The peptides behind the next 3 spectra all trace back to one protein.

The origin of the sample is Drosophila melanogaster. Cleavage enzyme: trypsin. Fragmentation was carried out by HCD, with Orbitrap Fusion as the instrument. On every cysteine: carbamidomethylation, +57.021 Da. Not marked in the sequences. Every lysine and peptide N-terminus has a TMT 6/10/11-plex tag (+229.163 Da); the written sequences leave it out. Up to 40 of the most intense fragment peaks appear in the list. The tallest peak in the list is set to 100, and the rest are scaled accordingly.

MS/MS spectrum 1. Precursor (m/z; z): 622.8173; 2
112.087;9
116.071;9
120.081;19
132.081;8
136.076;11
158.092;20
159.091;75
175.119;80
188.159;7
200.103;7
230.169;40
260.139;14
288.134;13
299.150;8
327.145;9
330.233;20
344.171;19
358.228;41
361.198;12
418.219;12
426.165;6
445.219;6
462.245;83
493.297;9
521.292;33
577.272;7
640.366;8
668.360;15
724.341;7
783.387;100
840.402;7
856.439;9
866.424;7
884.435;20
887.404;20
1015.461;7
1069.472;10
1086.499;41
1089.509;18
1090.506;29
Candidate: QYFDTWR (99%)
Peak labels: imm R-17 = 112.09; imm F = 120.08; imm Y = 136.08; y1-17 = 158.09; imm W = 159.09; y1 = 175.12; tag ion = 230.17; internal TW-28 = 260.14; internal TW = 288.13; a1 = 330.23; y2-17 = 344.17; b1 = 358.23; y2 = 361.20; internal YFD = 426.17; y3-17 = 445.22; y3 = 462.25; a2 = 493.30; b2 = 521.29; y4 = 577.27; a3 = 640.37; b3 = 668.36; y5 = 724.34; b4 = 783.39; a5 = 856.44; b5-18 = 866.42; b5 = 884.44; y6 = 887.40

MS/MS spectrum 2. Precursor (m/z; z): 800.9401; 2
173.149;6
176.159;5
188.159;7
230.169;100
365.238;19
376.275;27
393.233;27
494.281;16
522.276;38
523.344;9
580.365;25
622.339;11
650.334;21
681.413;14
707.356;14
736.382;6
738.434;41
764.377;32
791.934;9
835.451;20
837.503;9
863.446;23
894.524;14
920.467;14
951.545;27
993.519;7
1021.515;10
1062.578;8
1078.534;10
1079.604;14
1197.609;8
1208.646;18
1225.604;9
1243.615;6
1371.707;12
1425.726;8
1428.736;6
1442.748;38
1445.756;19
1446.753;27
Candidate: YEQGGVGTGFK (99%)
Peak labels: tag ion = 230.17; a1 = 365.24; y1 = 376.28; b1 = 393.23; a2 = 494.28; b2 = 522.28; y2 = 523.34; y3 = 580.37; a3 = 622.34; b3 = 650.33; y4 = 681.41; b4 = 707.36; a5 = 736.38; y5 = 738.43; b5 = 764.38; precursor-18^2+ = 791.93; a6 = 835.45; y6 = 837.50; b6 = 863.45; y7 = 894.52; b7 = 920.47; y8 = 951.55; a8 = 993.52; b8 = 1021.52; y9-17 = 1062.58; b9 = 1078.53; y9 = 1079.60; a10 = 1197.61; y10 = 1208.65; b10 = 1225.60

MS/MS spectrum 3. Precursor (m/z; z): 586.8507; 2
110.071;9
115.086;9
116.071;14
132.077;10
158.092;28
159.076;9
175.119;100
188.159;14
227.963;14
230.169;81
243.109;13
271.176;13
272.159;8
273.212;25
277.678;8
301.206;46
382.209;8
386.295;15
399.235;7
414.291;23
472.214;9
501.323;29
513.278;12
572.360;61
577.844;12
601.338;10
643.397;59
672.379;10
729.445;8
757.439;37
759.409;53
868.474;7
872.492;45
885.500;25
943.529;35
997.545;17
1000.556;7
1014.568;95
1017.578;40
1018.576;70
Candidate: AISAANQIR (99%)
Peak labels: y1-17 = 158.09; internal SA = 159.08; y1 = 175.12; tag ion = 230.17; internal NQ = 243.11; y2-17 = 271.18; internal ISA = 272.16; a1 = 273.21; b1 = 301.21; a2 = 386.30; y3-17 = 399.24; b2 = 414.29; b3 = 501.32; y4-17 = 513.28; b4 = 572.36; precursor-18^2+ = 577.84; y5 = 601.34; b5 = 643.40; y6 = 672.38; a6 = 729.45; b6 = 757.44; y7 = 759.41; b7-17 = 868.47; y8 = 872.49; b7 = 885.50

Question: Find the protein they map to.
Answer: Gelsolin (Gel, Q07171).

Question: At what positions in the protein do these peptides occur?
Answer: YEQGGVGTGFK (172-182), AISAANQIR (245-253), QYFDTWR (400-406).

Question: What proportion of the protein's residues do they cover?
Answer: The peptides cover 27 of the 798 residues, i.e. 3%.